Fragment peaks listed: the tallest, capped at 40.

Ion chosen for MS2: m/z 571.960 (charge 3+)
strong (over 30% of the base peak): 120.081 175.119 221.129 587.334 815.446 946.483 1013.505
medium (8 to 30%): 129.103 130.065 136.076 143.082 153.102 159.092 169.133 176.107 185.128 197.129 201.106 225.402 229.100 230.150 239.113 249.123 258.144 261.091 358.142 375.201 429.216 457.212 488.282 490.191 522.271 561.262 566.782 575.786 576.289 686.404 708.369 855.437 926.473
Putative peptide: TFITTHSAFGYLAER 0.99
Modifications: none | Formula: C79H116N20O23 | Explained intensity: 45% | Backbone bonds with an ion: 9 of 14 | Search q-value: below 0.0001 | Source protein: Metal ABC transporter substrate-binding protein (OGH68_11365, A0ABY6I4X5) | Neutral mass: 1712.858 Da
Peak assignments: 120.08 is imm. F | 136.08 is imm. Y | 175.12 is y(1) | 185.13 is int. LA | 221.13 is a(2) | 239.11 is int. TH | 249.12 is b(2) | 375.20 is y(3) | 488.28 is y(4) | 566.78 is y(10)-H2O^2+ | 575.79 is y(10)^2+ | 576.29 is y(10)^2+ isotope | 708.37 is y(6) | 855.44 is y(7) | 926.47 is y(8) | 1013.51 is y(9)

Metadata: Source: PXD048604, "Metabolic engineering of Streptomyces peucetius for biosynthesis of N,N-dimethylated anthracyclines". Organism: Streptomyces peucetius subsp. caesius. Cleavage enzyme: trypsin. Mass spectrometer: Q Exactive HF. Fragmentation method: HCD.